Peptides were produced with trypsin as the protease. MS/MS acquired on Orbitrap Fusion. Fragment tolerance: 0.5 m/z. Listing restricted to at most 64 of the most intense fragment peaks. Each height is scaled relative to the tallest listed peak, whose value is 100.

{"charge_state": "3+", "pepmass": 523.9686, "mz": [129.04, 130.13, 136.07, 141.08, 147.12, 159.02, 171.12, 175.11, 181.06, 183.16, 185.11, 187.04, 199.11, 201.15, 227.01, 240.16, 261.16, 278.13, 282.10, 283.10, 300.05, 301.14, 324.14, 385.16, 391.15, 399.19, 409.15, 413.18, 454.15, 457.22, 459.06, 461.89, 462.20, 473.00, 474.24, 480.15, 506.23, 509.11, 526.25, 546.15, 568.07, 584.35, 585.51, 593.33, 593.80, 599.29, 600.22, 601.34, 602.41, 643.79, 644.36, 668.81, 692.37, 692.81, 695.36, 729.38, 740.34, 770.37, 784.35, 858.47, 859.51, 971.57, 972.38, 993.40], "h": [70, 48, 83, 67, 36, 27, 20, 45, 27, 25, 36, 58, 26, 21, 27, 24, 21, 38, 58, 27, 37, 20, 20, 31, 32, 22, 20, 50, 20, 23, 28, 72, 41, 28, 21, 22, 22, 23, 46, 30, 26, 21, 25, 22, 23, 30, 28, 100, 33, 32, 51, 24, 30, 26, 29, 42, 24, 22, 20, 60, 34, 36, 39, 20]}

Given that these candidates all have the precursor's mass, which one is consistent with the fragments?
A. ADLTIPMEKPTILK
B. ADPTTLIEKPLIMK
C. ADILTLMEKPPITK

Option B. Counting the matched b and y ions gives 9 for A, 14 for B and 7 for C.

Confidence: 99%
What each peak is:
- 147.12: y1
- 278.13: y2
- 391.15: y3
- 601.34: y5
- 729.38: y6
- 858.47: y7
- 971.57: y8
- 593.80: y10(2+)
- 644.36: y11(2+)
- 692.37: y12(2+)
- 461.89: y12(3+)
- 187.04: b2
- 385.16: b4
- 599.29: b6
- 129.04: y1-18
- 159.02: a2
- 584.35: y5-17 or y10-18(2+)
- 602.41: y5+i
- 859.51: y7+i